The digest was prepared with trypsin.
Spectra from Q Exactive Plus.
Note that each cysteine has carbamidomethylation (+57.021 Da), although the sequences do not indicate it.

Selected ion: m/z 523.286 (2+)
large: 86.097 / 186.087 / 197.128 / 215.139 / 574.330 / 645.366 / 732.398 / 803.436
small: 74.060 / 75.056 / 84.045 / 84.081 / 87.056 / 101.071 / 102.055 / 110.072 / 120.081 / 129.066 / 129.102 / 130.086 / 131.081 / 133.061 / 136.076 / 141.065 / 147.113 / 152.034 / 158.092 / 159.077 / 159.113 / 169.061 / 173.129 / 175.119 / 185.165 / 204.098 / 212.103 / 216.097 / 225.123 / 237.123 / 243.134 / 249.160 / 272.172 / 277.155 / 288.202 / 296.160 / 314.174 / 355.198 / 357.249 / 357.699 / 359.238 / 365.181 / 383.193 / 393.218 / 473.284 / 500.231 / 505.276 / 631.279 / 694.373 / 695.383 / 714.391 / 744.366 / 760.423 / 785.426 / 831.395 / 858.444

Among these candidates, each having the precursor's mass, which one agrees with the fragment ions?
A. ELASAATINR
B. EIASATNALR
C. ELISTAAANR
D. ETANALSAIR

Answer: B

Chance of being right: 99%
What each peak is: {"175.12": "y(1)", "288.20": "y(2)", "359.24": "y(3)", "473.28": "y(4)", "574.33": "y(5)", "645.37": "y(6)", "732.40": "y(7)", "803.44": "y(8)", "243.13": "b(2)", "314.17": "b(3)", "158.09": "y(1)-NH3", "714.39": "y(7)-H2O", "357.70": "y(7)-H2O^2", "785.43": "y(8)-H2O", "393.22": "y(8)-H2O^2", "225.12": "b(2)-H2O", "296.16": "b(3)-H2O", "383.19": "b(4)-H2O", "102.06": "a(1)", "215.14": "a(2)", "131.08": "internal-AS-CO", "141.07": "internal-AS-H2O", "159.08": "internal-AS", "186.09": "internal-NA", "216.10": "internal-TN", "74.06": "immonium T", "84.05": "immonium E-H2O", "86.10": "immonium L/I", "87.06": "immonium N"}